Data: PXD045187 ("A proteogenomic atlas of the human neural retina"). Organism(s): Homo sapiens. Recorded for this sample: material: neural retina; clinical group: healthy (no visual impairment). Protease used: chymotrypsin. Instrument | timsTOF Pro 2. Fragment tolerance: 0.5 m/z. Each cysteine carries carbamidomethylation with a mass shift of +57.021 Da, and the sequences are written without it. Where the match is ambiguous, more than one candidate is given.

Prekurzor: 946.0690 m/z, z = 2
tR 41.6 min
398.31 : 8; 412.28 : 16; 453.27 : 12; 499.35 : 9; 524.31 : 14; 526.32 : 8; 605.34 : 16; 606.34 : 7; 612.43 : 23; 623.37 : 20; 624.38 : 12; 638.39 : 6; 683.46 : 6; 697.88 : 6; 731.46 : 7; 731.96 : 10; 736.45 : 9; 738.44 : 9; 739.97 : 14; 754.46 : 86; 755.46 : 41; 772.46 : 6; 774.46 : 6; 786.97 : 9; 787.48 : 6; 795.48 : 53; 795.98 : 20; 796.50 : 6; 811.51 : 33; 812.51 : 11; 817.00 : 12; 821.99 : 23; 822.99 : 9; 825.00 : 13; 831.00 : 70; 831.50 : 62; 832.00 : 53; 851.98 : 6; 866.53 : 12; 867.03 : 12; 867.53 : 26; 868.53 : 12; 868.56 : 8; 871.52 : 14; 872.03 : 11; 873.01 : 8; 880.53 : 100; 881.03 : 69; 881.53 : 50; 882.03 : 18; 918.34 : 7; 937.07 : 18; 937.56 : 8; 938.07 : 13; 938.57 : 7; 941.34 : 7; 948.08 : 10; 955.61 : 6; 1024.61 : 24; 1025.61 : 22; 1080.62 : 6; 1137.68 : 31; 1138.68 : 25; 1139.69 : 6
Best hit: LGKVTIAQGGVLPNIQAVL [99%]
Mods: none | Elemental formula: C86H151N23O24 | Error: -3.6 ppm | Explained intensity: 49% | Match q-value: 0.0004 | Observed mass: 1890.123 Da | Order taken from the database: L1-V4, G9-V11, P13-I15, V18-L19
What each peak is: 754.46 is y7, 867.53 is y8, 1080.62 is y11, 398.31 is b4, 499.35 is b5, 612.43 is b6, 683.46 is b7, 811.51 is b8, 1024.61 is b11, 1137.68 is b12, 731.46 is b15++, 795.48 is b16++, 831.00 is b17++, 412.28 is y4-H2O, 526.32 is y5-NH3, 736.45 is y7-H2O, 851.98 is y17-H2O++, 880.53 is b18++ or y18-H2O++, 937.07 is parent-H2O++, 755.46 is y7 isotope, 812.51 is b8 isotope, 1138.68 is b12 isotope